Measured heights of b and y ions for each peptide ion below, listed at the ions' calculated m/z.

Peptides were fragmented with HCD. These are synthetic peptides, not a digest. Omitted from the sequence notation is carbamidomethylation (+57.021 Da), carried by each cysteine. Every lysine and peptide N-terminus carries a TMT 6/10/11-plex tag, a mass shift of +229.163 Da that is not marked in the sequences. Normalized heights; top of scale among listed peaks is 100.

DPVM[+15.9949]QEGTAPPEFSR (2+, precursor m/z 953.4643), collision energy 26
(345.1971,100) b1
(1561.7316,100) y14
(732.3675,83) y6
(1174.5612,67) b9
(961.4738,50) y9
(1497.7092,50) b12
(781.3694,33) y14++
(945.4549,33) b6
(409.2194,17) y3
(1218.5750,17) y11

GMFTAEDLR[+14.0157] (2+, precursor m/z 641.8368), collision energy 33
(302.2187,100) y2
(981.4549,88) b7
(189.1346,52) y1
(866.4280,17) b6
(666.3483,13) b4
(1094.5389,13) b8
(418.2321,10) b2
(287.1917,8) b1
(565.3006,8) b3
(996.4819,8) y8
(417.2456,7) y3
(737.3854,7) b5
(865.4414,7) y7
(718.3730,5) y6
(617.3253,4) y5

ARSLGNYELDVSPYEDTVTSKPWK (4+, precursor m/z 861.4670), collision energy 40
(674.8566,100) b10++
(659.4078,56) y3
(560.8011,38) b8++
(376.2757,32) y1
(767.9068,27) b12++
(1348.7058,23) b10
(955.0272,14) y12++
(1120.5948,14) b8
(602.8763,12) y6++
(1204.7454,11) y6
(617.3431,10) b9++
(702.9344,10) y8++
(824.9692,10) y10++
(724.3907,9) b11++
(760.4479,9) y9++
(414.7481,7) b6++
(496.2798,7) b7++
(828.4889,7) b6
(906.5009,7) y11++
(998.5432,7) y13++
(562.3550,6) y2
(1534.8063,6) b12
(552.3525,5) y5++
(652.4105,5) y7++
(991.5522,5) b7
(1103.6978,5) y5
(301.2073,4) b1
(508.8365,3) y4++
(1016.6657,3) y4
(1233.6790,3) b9
(1447.7743,3) b11
(457.3084,2) b2
(1105.5909,2) y15++

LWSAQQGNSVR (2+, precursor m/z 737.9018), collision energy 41
(343.2543,100) b1
(175.1190,84) y1
(616.3656,59) b3
(1132.5494,50) y10
(687.4027,45) b4
(946.4701,44) y9
(529.3336,38) b2
(815.4613,38) b5
(859.4380,24) y8
(532.2838,20) y5
(274.1874,16) y2
(361.2194,11) y3
(660.3423,10) y6
(943.5199,10) b6
(1114.5842,10) b8
(788.4009,9) y7
(475.2623,8) y4
(1000.5413,7) b7

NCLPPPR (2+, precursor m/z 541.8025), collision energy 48
(504.2438,100) b2
(175.1190,50) y1
(344.2131,38) b1
(617.3278,26) b3
(466.2773,25) y4
(369.2245,13) y3
(272.1717,11) y2
(579.3613,2) y5
(739.3920,1) y6

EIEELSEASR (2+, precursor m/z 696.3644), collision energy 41
(730.3821,100) b4
(359.2128,84) b1
(175.1190,67) y1
(333.1881,55) y3
(601.3395,50) b3
(1033.5160,41) y9
(843.4661,38) b5
(662.3468,37) y6
(472.2969,32) b2
(791.3893,31) y7
(930.4982,27) b6
(920.4319,23) y8
(1059.5408,18) b7
(549.2627,13) y5
(262.1510,11) y2
(1130.5779,8) b8
(462.2307,6) y4

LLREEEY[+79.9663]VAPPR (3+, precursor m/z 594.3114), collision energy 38
(369.2245,100) y3
(621.8021,89) b7++
(706.8549,81) b9++
(671.3363,75) b8++
(175.1190,56) y1
(440.2616,52) y4
(500.2873,49) b6++
(435.7660,43) b5++
(539.3300,29) y5
(782.3597,26) y6
(272.1717,19) y2
(306.7234,19) b3++
(911.4023,19) y7
(371.2447,16) b4++
(456.3383,16) b2
(343.2543,15) b1
(803.9076,13) b11++
(719.8400,9) y11++
(1412.7024,6) b9
(663.2979,5) y10++
(185.1159,4) y3++
(755.3812,3) b10++
(1040.4448,3) y8
(1242.5969,3) b7

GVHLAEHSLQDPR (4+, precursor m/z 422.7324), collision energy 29
(272.1717,100) y2
(386.2601,24) b2
(523.3190,19) b3
(175.1190,17) y1
(262.1631,16) b3++
(487.2745,13) b7++
(530.7905,13) b8++
(418.7450,12) b6++
(836.4828,12) b6
(325.1854,8) b7+++
(318.7052,6) b4++
(287.1917,5) b1
(515.2573,5) y4
(707.4402,5) b5
(354.1961,4) b8+++
(354.2237,4) b5++
(636.4031,4) b4
(472.9193,3) b11+++
(715.3734,3) y6
(587.3325,2) b9++
(628.3413,2) y5
(434.5770,1) b10+++
(651.3618,1) b10++

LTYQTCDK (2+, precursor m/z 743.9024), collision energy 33
(376.2757,100) y1
(343.2543,42) b1
(1111.5292,34) b7
(444.3019,31) b2
(1144.5505,28) y7
(752.3810,25) y4
(1043.5029,20) y6
(607.3653,18) b3
(880.4396,17) y5
(651.3333,11) y3
(491.3027,9) y2
(836.4716,8) b5

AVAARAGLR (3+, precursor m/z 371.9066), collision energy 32
(471.3128,100) b3
(416.2616,91) y4
(400.2757,83) b2
(175.1190,79) y1
(413.7585,53) b7++
(301.2073,38) b1
(470.3005,38) b8++
(345.2245,33) y3
(542.3500,29) b4
(407.2563,25) y8++
(349.7292,21) b5++
(357.7221,8) y7++
(288.2030,5) y2
(286.6850,4) y5++
(385.2477,4) b6++
(826.5096,4) b7
(322.2036,3) y6++
(643.3998,3) y6
(572.3627,2) y5

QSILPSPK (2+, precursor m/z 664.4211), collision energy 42
(473.3285,100) y2
(445.2608,76) b2
(657.4133,55) y4
(558.3448,54) b3
(358.2288,45) b1
(671.4290,32) b4
(376.2757,17) y1
(560.3605,13) y3
(770.4974,10) y5
(855.5137,3) b6
(970.6135,3) y7
(768.4817,1) b5
(883.5814,1) y6